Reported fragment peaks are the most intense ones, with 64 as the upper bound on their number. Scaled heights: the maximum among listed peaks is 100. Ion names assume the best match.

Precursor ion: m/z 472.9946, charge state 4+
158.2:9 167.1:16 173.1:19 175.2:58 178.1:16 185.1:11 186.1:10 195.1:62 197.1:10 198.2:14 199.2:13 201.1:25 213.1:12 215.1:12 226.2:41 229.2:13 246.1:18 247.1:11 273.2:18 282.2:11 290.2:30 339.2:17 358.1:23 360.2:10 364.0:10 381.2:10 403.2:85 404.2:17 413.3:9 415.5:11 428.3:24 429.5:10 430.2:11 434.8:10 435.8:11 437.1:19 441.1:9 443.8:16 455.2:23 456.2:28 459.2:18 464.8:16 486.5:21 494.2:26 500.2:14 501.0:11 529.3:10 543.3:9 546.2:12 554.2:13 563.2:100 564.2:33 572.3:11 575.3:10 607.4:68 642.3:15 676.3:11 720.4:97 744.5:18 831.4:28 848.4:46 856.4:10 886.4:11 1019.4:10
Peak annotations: y1 +R (175.2), y2 +D (290.2), y3 +L (403.2), y4 +C[Carbamidomethyl] (563.2), y4²⁺ (282.2), y5 +I (676.3), y14²⁺ (848.4), b2 +GH (195.1), b3 +Y (358.1), b4 +T (459.2), b5 +I (572.3), b8 +GKE (886.4), b8²⁺ (443.8), b9²⁺ +I (500.2), b11²⁺ +VD (607.4), y1-NH3 (158.2), a2 (167.1), y3 isotope (404.2), y4 isotope (564.2)
Peptide call: GHYTIGKEIVDIC[Carbamidomethyl]LDR, probability 99%
Modifications: carbamidomethylation on C13
Order not shown by the fragments: G1-H2, G6-E8, V10-D11

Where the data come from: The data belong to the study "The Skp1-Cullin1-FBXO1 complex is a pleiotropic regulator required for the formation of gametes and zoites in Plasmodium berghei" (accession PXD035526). The sample originates from Plasmodium berghei anka. Sample conditions: strain: ANKA; extract: anti-HA co-immunoprecipitation. Fragments were measured at unit resolution, so match them within 0.5 m/z.